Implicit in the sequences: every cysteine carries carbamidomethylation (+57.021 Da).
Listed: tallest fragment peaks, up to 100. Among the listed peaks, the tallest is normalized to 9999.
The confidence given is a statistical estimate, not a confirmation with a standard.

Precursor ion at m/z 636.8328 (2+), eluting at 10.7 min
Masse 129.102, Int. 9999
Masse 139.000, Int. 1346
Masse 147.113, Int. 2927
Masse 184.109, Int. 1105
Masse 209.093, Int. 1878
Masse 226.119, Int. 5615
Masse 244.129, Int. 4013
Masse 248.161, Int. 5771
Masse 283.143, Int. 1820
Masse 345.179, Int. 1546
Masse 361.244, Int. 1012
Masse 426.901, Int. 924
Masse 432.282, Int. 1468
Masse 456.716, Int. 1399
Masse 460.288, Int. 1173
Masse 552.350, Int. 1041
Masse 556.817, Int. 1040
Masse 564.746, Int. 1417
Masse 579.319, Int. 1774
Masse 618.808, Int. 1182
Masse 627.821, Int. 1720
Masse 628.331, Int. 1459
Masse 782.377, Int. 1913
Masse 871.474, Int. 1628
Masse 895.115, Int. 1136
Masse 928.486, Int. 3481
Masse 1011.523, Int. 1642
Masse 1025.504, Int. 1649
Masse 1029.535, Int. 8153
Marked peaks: y1 +K (147.113), y2 +T (248.161), y3 +I (361.244), y4 +A (432.282), y8 (871.474), y9 +G (928.486), y10 +T (1029.535), y11++ +K (579.319), b2 +DK (244.129), b3 +T (345.179), b9++ (456.716), b10 +I (1025.504), y1-H2O (129.102), y10-H2O (1011.523), b2-H2O (226.119), prec-H2O++ (627.821)
Likeliest peptide: DKTGSSQHAITK (almost certain)
Modifications: none
Theoretical neutral mass: 1271.6470 Da
Error: +3.2 ppm
Intensity explained: 76%
Bonds covered: 8 of 11
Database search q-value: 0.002
Residues the ladder does not order: S5-H8

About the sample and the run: Experimental condition: organism: Nicotiana benthamiana. Protease used: trypsin. The instrument in this experiment was Orbitrap Exploris 480; ions were fragmented by HCD.